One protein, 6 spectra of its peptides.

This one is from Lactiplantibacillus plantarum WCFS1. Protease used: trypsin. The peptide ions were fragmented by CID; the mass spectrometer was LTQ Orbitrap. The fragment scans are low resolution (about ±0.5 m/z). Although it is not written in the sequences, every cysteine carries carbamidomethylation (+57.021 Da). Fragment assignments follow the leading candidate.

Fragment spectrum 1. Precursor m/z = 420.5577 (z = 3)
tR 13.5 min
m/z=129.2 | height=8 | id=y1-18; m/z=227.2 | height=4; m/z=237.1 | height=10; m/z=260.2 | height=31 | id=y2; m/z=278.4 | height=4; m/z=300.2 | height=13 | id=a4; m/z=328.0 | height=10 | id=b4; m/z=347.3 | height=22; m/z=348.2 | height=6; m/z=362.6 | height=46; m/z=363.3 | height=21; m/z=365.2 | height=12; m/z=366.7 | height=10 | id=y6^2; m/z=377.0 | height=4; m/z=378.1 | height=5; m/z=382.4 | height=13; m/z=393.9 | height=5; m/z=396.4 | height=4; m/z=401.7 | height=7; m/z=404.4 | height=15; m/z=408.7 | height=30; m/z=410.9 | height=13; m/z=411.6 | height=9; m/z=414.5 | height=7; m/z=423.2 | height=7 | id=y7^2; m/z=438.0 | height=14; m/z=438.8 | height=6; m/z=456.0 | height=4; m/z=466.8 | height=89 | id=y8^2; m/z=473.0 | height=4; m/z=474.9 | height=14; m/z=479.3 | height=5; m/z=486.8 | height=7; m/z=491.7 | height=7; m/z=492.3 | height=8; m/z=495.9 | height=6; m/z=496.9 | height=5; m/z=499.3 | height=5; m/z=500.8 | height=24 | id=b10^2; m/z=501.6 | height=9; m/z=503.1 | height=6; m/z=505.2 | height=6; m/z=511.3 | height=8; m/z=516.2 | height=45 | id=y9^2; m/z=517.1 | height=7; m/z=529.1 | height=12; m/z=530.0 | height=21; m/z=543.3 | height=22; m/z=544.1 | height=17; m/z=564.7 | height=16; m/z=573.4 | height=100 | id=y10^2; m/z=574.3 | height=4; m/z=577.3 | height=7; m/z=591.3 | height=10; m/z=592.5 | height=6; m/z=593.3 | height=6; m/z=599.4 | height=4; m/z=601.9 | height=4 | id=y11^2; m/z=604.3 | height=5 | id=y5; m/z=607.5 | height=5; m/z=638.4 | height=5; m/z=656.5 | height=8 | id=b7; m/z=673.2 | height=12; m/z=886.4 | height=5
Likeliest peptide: GGNVSIKDNDLK
Chance of being right: 99%

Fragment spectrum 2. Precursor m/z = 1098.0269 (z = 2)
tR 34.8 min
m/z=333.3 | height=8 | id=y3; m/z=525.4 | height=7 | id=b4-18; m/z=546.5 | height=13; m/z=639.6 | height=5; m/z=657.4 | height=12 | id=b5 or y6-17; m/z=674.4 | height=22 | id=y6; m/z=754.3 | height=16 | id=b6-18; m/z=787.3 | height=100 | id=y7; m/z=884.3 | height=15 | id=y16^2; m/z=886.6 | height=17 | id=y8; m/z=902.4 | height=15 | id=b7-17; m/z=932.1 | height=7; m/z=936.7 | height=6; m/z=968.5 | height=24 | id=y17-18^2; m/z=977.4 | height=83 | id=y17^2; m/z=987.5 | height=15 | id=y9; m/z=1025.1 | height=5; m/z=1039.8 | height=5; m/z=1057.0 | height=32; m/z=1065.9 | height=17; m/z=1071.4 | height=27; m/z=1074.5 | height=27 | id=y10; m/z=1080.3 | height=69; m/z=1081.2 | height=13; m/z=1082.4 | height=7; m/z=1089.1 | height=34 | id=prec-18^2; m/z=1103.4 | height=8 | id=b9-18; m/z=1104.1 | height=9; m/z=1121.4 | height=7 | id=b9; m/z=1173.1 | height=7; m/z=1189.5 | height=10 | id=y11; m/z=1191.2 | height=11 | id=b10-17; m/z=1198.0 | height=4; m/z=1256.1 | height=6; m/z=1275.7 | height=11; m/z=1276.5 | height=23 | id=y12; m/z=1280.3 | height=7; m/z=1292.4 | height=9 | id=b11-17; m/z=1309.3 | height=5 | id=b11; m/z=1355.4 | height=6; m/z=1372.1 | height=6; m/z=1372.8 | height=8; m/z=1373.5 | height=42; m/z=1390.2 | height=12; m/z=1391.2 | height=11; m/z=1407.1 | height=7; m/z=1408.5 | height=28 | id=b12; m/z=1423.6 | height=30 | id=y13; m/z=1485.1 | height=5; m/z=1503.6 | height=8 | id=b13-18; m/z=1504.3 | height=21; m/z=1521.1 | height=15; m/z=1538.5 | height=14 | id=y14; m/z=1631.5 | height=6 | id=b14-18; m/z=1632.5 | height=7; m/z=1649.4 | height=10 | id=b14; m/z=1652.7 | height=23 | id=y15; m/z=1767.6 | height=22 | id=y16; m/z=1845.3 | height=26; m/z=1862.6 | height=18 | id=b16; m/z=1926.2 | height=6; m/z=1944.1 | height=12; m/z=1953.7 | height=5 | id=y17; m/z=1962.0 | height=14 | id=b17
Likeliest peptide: QIWDNDM(+15.99)SDSTVLQNVVSK
Chance of being right: 99%

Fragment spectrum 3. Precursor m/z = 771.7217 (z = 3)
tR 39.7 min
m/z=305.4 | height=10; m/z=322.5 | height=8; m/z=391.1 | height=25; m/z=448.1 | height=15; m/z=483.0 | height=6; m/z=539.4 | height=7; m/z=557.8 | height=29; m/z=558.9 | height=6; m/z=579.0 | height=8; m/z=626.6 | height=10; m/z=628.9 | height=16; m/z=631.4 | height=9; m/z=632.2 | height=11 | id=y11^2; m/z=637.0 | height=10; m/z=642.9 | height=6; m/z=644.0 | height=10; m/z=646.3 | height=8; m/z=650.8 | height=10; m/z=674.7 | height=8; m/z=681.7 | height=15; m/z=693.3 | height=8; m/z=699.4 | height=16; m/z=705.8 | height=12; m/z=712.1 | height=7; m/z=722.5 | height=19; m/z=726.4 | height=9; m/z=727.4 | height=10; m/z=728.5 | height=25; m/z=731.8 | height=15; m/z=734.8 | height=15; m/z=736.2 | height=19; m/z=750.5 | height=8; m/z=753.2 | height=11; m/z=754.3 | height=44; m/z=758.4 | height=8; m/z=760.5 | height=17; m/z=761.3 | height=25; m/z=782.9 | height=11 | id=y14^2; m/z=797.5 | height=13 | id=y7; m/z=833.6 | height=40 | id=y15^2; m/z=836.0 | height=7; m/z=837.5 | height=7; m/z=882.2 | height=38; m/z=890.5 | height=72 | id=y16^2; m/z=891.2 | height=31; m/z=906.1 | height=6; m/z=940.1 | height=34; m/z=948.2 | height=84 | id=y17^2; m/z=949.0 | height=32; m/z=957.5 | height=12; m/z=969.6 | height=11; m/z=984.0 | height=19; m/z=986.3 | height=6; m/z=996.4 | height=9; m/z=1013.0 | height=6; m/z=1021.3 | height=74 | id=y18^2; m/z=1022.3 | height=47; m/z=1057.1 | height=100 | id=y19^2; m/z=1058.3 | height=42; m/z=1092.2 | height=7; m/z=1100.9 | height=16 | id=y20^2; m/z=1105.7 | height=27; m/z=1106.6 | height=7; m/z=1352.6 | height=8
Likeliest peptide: LSAFDNTNTSYSSKFLTAAFK
Chance of being right: 99%

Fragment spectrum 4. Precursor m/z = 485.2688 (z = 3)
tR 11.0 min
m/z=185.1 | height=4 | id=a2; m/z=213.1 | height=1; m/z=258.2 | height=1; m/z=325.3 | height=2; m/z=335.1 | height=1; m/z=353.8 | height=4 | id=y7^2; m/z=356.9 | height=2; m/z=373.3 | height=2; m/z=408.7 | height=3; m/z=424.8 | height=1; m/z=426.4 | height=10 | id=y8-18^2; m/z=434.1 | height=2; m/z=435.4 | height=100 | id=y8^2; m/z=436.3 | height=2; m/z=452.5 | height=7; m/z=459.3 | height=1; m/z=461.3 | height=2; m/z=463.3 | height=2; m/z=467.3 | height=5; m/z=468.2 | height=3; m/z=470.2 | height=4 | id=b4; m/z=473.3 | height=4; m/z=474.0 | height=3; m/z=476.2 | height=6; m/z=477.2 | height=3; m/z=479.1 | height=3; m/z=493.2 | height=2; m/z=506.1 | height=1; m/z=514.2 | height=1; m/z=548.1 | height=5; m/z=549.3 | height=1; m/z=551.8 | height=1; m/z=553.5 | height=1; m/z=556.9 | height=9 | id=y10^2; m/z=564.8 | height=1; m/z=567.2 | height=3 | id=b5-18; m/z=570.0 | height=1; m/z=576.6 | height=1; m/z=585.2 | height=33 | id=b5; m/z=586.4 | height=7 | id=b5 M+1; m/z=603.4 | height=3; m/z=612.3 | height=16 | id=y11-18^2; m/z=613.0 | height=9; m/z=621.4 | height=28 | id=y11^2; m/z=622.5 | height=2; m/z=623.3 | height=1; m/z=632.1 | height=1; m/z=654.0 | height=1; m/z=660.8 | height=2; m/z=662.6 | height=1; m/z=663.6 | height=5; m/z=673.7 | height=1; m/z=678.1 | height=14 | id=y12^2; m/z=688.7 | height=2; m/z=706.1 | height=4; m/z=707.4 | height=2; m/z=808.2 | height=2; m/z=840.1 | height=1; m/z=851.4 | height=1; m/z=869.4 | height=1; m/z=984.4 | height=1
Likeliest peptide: VLEKDYGSKVSTK
Chance of being right: 99%

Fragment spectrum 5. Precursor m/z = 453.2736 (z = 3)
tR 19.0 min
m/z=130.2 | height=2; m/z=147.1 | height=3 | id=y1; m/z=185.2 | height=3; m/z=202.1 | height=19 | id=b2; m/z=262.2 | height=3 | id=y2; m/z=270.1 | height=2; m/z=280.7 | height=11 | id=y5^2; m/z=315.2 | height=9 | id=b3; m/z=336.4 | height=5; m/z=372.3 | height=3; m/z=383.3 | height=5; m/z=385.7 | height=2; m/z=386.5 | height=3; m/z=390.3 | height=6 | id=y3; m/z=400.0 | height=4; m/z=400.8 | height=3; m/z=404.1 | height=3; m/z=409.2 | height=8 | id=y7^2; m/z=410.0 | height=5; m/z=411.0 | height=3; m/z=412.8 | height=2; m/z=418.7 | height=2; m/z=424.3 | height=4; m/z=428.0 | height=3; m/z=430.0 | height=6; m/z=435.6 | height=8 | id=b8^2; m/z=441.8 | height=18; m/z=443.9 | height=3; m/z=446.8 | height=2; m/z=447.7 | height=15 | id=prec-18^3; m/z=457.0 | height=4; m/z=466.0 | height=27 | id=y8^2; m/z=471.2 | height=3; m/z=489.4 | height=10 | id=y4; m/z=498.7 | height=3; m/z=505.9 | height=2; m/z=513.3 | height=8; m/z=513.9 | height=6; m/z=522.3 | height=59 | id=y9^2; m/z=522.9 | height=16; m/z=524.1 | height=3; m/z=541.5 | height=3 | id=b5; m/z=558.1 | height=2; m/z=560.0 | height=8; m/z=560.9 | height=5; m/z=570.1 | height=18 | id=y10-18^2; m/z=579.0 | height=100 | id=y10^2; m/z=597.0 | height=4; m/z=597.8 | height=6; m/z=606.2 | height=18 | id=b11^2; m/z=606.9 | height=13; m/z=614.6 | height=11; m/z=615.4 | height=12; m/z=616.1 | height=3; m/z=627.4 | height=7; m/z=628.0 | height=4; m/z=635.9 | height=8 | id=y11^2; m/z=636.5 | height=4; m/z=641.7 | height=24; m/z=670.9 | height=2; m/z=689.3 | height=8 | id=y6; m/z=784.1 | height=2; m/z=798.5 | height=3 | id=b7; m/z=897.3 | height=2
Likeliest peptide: SNLLLKEAVKDK
Chance of being right: 99%

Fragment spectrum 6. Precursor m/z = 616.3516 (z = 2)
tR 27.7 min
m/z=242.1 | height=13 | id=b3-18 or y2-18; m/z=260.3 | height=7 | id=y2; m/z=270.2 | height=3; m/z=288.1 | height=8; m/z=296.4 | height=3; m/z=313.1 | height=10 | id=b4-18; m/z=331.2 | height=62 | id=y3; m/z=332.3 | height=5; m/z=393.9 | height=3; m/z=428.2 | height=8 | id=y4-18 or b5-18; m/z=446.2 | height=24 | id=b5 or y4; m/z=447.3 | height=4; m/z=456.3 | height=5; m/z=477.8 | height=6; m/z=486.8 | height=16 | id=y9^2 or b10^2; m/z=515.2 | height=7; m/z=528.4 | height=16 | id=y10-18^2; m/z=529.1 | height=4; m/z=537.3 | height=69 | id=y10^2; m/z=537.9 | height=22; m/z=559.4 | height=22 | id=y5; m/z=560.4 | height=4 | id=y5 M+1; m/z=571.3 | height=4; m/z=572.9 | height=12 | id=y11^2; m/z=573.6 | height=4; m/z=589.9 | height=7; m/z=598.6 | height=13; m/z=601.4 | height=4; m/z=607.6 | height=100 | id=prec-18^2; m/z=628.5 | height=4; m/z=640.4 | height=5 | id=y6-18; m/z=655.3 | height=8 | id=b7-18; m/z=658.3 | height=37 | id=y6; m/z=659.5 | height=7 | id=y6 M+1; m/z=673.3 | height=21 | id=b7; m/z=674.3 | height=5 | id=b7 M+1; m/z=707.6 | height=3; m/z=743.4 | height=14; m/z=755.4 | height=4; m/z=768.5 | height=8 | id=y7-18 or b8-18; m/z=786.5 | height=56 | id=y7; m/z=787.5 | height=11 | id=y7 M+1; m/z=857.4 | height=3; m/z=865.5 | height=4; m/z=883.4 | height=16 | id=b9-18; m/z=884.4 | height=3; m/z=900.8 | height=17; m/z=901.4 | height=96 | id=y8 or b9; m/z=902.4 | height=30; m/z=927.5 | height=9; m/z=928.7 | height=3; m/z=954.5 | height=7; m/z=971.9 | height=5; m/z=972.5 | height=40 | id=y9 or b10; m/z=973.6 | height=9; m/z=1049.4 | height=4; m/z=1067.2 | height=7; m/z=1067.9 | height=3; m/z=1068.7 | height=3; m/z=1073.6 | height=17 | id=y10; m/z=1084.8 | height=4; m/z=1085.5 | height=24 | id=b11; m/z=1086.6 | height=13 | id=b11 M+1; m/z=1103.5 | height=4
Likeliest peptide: SATADKVLDALK
Chance of being right: 99%

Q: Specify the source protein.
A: Foldase protein PrsA 1 (prsA1, Q88X05).

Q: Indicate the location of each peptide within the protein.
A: VLEKDYGSKVSTK (60-72), SNLLLKEAVKDK (109-120), SATADKVLDALK (149-160), LSAFDNTNTSYSSKFLTAAFK (188-208), QIWDNDMSDSTVLQNVVSK (249-267), GGNVSIKDNDLK (271-282).

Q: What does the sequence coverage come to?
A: Covered: 89 of 298 residues = 30%.